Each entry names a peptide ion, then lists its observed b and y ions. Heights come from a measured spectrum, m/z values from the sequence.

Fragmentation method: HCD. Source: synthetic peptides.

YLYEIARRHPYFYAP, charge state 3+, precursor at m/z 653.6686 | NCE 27
116.071   0.50 [y1]
187.108   0.10 [y2]
277.155   0.04 [b2]
601.825   0.02 [b9++]
731.883   0.06 [b11++]
760.394   0.02 [y12++]
805.417   0.21 [b12++]
841.926   0.21 [y13++]
886.949   0.44 [b13++]
898.468   0.03 [y14++]
909.483   0.09 [b7]
922.468   1.00 [b14++]

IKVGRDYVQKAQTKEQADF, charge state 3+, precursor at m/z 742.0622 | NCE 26
166.086   0.26 [y1]
242.186   0.26 [b2]
281.113   0.32 [y2]
466.272   0.13 [b8++]
530.301   0.39 [b9++]
583.296   0.26 [y10++]
594.348   1.00 [b10++]
629.867   0.95 [b11++]
669.404   0.15 [b6]
693.896   0.51 [b12++]
744.420   0.22 [b13++]
778.391   0.24 [y13++]
808.468   0.22 [b14++]
838.394   0.33 [y7]
872.989   0.13 [b15++]
931.536   0.21 [b8]
937.018   0.30 [b16++]
942.466   0.19 [y16++]
966.453   0.42 [y8]
972.537   0.41 [b17++]
992.000   0.90 [y17++]
1030.050   0.34 [b18++]
1037.490   0.70 [y9]
1059.595   0.23 [b9]
1165.585   0.13 [y10]

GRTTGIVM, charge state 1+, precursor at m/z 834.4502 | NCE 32
214.130   0.58 [b2]
586.331   0.55 [b6]
685.399   1.00 [b7]
777.429   0.24 [y7]